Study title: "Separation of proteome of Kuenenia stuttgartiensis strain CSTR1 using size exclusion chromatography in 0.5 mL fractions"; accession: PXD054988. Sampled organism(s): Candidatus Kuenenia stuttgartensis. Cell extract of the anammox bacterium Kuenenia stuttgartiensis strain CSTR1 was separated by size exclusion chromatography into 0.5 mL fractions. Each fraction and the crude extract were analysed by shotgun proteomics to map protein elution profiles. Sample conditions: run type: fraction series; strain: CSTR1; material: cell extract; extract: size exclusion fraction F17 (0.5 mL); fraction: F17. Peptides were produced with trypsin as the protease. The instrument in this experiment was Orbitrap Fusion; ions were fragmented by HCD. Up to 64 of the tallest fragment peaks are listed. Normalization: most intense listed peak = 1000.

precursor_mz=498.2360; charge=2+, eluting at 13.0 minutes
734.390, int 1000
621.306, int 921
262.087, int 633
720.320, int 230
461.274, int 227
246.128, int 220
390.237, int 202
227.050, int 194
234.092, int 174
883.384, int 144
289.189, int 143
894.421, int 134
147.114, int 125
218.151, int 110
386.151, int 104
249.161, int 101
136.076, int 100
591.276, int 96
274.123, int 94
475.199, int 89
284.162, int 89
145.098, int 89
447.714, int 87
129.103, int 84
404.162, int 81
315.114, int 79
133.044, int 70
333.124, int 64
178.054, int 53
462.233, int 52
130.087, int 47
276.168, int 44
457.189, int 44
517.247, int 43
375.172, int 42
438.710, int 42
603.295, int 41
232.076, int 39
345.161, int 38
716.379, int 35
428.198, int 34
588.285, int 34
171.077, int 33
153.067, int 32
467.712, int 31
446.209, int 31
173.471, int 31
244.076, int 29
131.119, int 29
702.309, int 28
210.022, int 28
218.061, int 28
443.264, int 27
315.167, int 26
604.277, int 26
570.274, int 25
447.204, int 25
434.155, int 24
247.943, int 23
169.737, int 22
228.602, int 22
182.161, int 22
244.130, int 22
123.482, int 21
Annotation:
mz,ion
147.11,y1
218.15,y2
289.19,y3
390.24,y4
461.27,y5
621.31,y6
734.39,y7
894.42,y8
447.71,y8++
262.09,b2
375.17,b3
129.10,y1-H2O
130.09,y1-NH3
443.26,y5-H2O
603.30,y6-H2O
604.28,y6-NH3
716.38,y7-H2O
438.71,y8-H2O++
244.08,b2-H2O
234.09,a2
232.08,C(cam)A internal
244.13,ATA internal
246.13,C(cam)I-CO internal
274.12,C(cam)I internal
315.11,C(cam)AT-H2O internal
315.17,ATAA internal
333.12,C(cam)AT internal
345.16,IC(cam)A internal
404.16,C(cam)ATA internal
434.16,C(cam)IC(cam) internal
446.21,IC(cam)AT internal
133.04,immonium C(cam)
Best candidate: TC(cam)IC(cam)ATAAK - 99%
Modified residues: carbamidomethylation on C2 and carbamidomethylation on C4; Chemical formula: C39H70N12O14S2; Precursor mass error: -0.1 ppm; Share of listed intensity explained: 72%; Bond coverage: 8 of 8; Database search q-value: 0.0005; Measured neutral mass: 994.457 Da; Residues the ladder does not order: none